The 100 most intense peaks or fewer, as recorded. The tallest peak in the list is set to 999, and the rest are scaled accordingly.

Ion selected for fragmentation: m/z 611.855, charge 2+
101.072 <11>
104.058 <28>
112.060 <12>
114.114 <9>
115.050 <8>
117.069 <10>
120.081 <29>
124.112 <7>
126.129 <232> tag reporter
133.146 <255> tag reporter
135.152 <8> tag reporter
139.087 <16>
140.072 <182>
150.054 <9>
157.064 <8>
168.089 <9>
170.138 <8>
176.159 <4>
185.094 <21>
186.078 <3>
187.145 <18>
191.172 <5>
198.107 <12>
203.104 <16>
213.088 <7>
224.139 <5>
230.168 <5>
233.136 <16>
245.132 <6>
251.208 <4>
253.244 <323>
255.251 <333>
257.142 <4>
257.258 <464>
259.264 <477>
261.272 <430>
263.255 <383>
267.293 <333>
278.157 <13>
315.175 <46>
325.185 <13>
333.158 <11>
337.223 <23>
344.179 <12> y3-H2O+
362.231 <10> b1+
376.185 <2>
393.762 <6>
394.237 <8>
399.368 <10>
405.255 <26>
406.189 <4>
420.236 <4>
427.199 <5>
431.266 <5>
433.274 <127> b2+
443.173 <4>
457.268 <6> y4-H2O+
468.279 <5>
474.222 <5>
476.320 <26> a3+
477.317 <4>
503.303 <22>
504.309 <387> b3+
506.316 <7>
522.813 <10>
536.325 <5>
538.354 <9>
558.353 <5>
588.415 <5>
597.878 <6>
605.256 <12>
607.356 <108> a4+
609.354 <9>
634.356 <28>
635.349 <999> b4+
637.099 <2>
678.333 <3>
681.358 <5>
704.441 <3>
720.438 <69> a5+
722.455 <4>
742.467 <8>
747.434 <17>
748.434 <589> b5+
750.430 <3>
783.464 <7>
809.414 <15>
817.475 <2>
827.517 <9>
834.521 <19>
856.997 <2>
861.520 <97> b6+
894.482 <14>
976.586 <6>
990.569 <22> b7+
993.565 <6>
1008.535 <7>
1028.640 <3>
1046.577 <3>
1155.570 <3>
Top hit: (tmtpro)-GAAMIIETL [0.99]
Modified residues: a TMTpro tag on the N-terminus | Calculated mass: 1221.6964 Da | Termini: one end was not made by the enzyme | Stretches of unproven order: T8-L9

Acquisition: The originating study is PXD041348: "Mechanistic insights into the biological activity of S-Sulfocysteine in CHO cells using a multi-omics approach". Organism: Cricetulus griseus. The sample: run type: fraction series; strain: CHO-K1 GS; material: cells; extract: tryptic peptides, high pH reversed-phase fraction; fraction: fraction 2. The proteins were cleaved with trypsin. Instrument used: timsTOF Pro.